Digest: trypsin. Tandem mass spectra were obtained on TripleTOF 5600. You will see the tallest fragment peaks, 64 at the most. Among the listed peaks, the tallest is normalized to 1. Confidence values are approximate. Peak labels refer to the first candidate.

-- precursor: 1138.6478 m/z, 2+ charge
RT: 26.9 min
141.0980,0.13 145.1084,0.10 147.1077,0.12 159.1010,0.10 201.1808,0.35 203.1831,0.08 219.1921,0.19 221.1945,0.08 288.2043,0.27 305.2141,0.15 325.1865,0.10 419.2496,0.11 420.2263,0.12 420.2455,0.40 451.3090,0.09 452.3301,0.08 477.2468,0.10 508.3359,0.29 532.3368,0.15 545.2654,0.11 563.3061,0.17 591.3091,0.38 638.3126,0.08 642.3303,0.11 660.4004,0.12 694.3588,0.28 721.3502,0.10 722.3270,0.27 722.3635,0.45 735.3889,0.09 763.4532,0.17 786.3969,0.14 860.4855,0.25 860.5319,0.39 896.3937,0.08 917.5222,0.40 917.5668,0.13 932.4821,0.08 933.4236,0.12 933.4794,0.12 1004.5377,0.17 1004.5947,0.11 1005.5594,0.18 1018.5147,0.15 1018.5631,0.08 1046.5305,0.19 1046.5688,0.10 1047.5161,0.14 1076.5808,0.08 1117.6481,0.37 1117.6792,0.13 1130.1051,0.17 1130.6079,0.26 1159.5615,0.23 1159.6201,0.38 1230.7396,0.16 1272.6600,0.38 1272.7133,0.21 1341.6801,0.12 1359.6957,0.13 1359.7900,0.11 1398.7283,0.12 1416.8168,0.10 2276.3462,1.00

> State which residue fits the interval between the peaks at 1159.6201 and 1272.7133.
That is a gap of 113.0932, so it matches leucine or isoleucine (L/I) (residue mass 113.0841).

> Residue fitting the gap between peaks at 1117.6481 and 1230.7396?
The separation is 113.0915, consistent with leucine or isoleucine (L/I) at residue mass 113.0841.

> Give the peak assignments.
508.3359 [y_2 +GK[+304.2054]], 763.4532 [y_5 +PGT], 917.5222 [y_7 +GP], 1117.6481 [y_9 +LS], 1230.7396 [y_10 +I], 420.2455 [b_1 +[+304.2054]-D], 591.3091 [b_3 +GN], 933.4236 [b_6 +MPN], 1046.5305 [b_7 +L], 1159.6201 [b_8 +I], 1272.7133 [b_9 +L], 1398.7283 [b_11-H2O], 563.3061 [a_3], 1130.1051 [precursor-NH3(2+)], 325.1865 [int. PNL], 305.2141 [whole tag], 1130.6079 [precursor-NH3(2+) M+1]

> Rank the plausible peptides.
1) [+304.2054]-DGNMPNLILSGPPGTGK[+304.2054] (99%)

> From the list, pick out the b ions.
b1, b3, b6, b7, b8 and b9.